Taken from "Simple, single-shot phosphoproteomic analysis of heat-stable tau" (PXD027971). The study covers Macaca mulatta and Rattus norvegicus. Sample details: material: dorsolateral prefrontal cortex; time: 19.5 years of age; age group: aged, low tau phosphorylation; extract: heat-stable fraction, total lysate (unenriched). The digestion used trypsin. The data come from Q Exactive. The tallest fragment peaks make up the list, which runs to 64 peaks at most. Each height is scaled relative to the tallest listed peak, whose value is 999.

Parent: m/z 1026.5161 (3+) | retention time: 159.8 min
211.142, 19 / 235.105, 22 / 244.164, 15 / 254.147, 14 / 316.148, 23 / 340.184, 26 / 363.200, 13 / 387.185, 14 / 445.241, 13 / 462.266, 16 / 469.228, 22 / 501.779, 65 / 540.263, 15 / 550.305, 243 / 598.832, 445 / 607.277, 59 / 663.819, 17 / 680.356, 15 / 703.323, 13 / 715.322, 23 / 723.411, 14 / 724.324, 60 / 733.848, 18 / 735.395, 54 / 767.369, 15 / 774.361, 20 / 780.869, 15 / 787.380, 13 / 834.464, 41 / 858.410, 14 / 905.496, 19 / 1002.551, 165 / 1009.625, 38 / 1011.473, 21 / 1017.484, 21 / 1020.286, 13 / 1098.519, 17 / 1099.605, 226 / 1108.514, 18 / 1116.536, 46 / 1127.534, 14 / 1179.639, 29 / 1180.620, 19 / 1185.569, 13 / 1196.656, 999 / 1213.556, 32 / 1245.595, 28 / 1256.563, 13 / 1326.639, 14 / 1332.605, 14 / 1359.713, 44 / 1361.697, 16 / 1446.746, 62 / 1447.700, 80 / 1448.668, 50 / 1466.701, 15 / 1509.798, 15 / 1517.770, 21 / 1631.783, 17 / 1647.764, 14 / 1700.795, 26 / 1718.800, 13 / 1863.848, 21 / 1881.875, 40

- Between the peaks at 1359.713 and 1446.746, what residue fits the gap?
  They sit 87.033 apart, and that matches serine (S) (residue mass 87.032).

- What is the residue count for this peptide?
  Number of residues: 29.

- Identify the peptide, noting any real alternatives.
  {"FSPIEEAKDVESDLASYPPPAVSSSLVSR": "99%"}

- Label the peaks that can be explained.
  - PI internal, 211.142
- b(2), 235.105
- VES internal, 316.148
- PIE internal, 340.184
- PPPA internal, 363.200
- SDLA internal, 387.185
- b(4), 445.241
- PPPAV internal, 462.266
- PIEE internal, 469.228
- y(10)++, 501.779
- PIEEA internal, 540.263
- y(11)++, 550.305
- y(12)++, 598.832
- y(13)++, 680.356
- b(6), 703.323
- b(13)-H2O++, 715.322
- b(13)++, 724.324
- y(7), 735.395
- b(7), 774.361
- b(14)++, 780.869
- y(8), 834.464
- y(9), 905.496
- y(10), 1002.551
- b(9), 1017.484
- y(11), 1099.605
- b(10), 1116.536
- y(12)-NH3, 1179.639
- y(12), 1196.656
- b(11), 1245.595
- b(12), 1332.605
- y(13), 1359.713
- y(14), 1446.746
- y(15), 1517.770
- b(15), 1631.783
- b(16)-H2O, 1700.795
- b(16), 1718.800
- b(17)-H2O, 1863.848
- b(17), 1881.875

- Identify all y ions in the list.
  y7, y8, y9, y10, y11, y12, y13, y14 and y15.

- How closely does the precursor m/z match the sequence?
  Error in ppm: +0.8 (calculated m/z 1026.5153).

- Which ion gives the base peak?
  It is y(12) at m/z 1196.656: the last 12 residues (PPPAVSSSLVSR), charge 1+.